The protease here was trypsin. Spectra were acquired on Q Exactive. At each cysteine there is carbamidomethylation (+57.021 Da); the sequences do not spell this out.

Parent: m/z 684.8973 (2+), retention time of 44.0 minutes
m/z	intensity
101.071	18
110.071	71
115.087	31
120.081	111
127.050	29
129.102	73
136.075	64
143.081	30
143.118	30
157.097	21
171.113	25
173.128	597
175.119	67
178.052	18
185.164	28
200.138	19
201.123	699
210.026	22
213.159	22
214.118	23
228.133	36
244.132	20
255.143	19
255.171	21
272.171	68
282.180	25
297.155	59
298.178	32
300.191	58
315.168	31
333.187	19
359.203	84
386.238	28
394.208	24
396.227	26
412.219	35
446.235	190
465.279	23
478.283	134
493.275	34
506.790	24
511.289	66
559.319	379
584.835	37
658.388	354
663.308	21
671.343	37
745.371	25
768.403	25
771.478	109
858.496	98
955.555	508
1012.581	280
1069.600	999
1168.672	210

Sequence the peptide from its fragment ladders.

The precursor m/z of 684.8973 at charge 2+ translates to a neutral mass of 1367.780 Da.

y series, read from the C-terminus, beginning at water plus a proton (19.018):
y1 175.119: +156.101 = R
y2 272.171: +97.052 = P
y3 359.203: +87.032 = S
y4 446.235: +87.032 = S
y5 559.319: +113.084 = L/I
y6 658.388: +99.069 = V
y7 771.478: +113.090 = L/I
y8 858.496: +87.018 = S
y9 955.555: +97.059 = P
y10 1012.581: +57.026 = G
y11 1069.600: +57.019 = G
y12 1168.672: +99.072 = V
Intact peptide (MH+) less the final y ion: 200.12 = a gap that fits L/I + S, or T + V (order open)

Here is the b series, read from the N-terminus and starting from a proton (1.007):
b2 201.123: +200.116 = a gap that fits L/I + S, or T + V (order open)
b3 300.191: +99.068 = V
b? 511.289: +211.098 = a gap that fits N + P (order open)

From these steps alone: [200.116]VGGPSLVLSSPR. Mass does not tell L from I, so L stands for either.

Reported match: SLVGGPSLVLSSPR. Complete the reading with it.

200.116 = SL (calculated 200.116)
Peptide mass: 1367.777 Da (calculated).

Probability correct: 99%
Ion assignments: y(11) 1069.60; b(2) 201.12; a(2) 173.13; y(9) 955.56; y(5) 559.32; y(6) 658.39; y(10) 1012.58; y(12) 1168.67; y(4) 446.24; y(9)^2 478.28; y(7) 771.48; y(8) 858.50; y(3) 359.20; internal VG-CO 129.10; y(2) 272.17; y(1) 175.12; b(6) 511.29; b(3) 300.19; y(12)^2 584.84; b(6)-H2O 493.28; internal PSL 298.18; y(7)^2 386.24; internal LV-CO 185.16; b(5)-H2O 396.23; b(3)-H2O 282.18; y(10)^2 506.79; internal VGG 214.12; internal LV 213.16; internal VG 157.10; y(2)-NH3 255.14